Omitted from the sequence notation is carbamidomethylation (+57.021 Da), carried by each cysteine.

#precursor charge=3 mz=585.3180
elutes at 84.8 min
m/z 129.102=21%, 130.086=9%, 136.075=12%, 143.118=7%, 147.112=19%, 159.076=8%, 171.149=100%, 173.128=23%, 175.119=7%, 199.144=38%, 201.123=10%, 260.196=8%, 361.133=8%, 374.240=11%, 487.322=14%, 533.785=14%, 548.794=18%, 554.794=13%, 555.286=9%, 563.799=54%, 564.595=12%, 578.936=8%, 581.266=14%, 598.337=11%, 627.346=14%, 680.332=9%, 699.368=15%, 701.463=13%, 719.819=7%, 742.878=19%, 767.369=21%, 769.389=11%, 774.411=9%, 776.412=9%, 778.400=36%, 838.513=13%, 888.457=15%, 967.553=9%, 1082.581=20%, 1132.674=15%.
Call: VVASSDLDEHTILNLK
How sure: 0.99
Competing matches: -
PTMs: none | Chemical formula: C76H128N20O27 | Precursor mass error: +3.6 ppm | Intensity explained: 54% | Bonds covered: 11 of 15 | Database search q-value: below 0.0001 | Protein: Nicotinate phosphoribosyltransferase (BATR1942_13725, A0ABM5M0H2)
Annotation:
m/z 171.149: a2
m/z 199.144: b2
m/z 778.400: y14^2
m/z 129.102: y1-H2O
m/z 1082.581: y9
m/z 742.878: y13^2
m/z 147.112: y1
m/z 699.368: y12^2
m/z 487.322: y4
m/z 838.513: y7
m/z 374.240: y3
m/z 769.389: y14-H2O^2
m/z 598.337: y10^2
m/z 130.086: y1-NH3
m/z 967.553: y8
m/z 260.196: y2
m/z 159.076: internal AS
m/z 361.133: internal ASSD

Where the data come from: Sample: Bacillus atrophaeus ATCC 9372. Sample details: strain: ATCC 9372; material: spores; extract: SDS-PAGE single band, trypsin digest. Proteins were digested with trypsin. What were the spectra measured on? Q Exactive HF.